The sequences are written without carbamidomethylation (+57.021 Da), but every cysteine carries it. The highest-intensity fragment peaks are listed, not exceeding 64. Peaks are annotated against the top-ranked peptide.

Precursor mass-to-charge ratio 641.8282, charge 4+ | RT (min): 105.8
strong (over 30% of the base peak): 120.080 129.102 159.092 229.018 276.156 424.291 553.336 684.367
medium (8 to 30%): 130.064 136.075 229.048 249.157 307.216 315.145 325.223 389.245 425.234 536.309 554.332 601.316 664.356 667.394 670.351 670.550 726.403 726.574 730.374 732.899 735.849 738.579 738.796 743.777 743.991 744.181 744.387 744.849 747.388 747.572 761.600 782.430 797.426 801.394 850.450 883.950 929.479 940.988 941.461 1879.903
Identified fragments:
276.156,y2+
389.245,y3+
536.309,y4+
664.356,y5+
850.450,y6+
667.394,y10++
732.899,y11++
797.426,y12++
325.223,b3+
424.291,b4+
553.336,b5+
684.367,b6+
744.849,b13++
801.394,b14++
307.216,b3-H2O+
735.849,b13-H2O++
315.145,int(WQ)
120.080,imm F
159.092,imm W
Peptide candidates:
1. KPVVEMDGDEMTRIIWQFIKE (99%)
Elemental formula: C115H182N28O34S2; Intensity explained: 47%; Protein: Isocitrate dehydrogenase [NADP], mitochondrial (IDH2, P48735); Location: 48-68; Organism: Homo sapiens

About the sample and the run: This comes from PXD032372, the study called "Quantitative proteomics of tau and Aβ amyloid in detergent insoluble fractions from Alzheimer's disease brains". Sample organism: Homo sapiens. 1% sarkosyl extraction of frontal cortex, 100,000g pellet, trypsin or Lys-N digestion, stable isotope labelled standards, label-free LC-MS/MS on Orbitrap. Experimental condition: material: frontal cortex; clinical group: Alzheimer's disease. The proteins were cleaved with Lys-N. Spectra were acquired by HCD fragmentation; the instrument was Orbitrap Eclipse.